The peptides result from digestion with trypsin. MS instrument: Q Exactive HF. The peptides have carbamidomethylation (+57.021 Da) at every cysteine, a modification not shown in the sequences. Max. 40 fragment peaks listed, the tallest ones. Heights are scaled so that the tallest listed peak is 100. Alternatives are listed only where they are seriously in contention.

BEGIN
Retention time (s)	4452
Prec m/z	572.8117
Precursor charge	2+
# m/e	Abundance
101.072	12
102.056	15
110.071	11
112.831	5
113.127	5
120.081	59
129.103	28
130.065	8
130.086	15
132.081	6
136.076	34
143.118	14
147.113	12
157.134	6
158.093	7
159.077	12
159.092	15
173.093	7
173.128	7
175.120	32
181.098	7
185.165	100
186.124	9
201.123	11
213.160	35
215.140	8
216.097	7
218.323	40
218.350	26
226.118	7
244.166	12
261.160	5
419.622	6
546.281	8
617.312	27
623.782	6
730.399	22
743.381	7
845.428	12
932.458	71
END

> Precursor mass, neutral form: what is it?
1143.609 Da, the result of (m/z minus 1.00728) times 2.

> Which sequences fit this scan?
1. LVSDIANAWR (prob. 99%)

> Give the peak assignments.
175.120 = y1 | 546.281 = y4 | 617.312 = y5 | 730.399 = y6 | 845.428 = y7 | 932.458 = y8 | 213.160 = b2 | 158.093 = y1-NH3 | 185.165 = a2 | 159.092 = immonium W

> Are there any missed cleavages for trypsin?
No site was missed.

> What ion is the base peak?
m/z 185.165, ion a2, the first 2 residues (LV), charge 1+, minus CO.

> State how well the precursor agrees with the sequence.
Computed m/z 572.8091, giving +4.5 ppm error.

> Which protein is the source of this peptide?
Alpha-actinin-3 (Actn3, O88990), residues 373 to 382.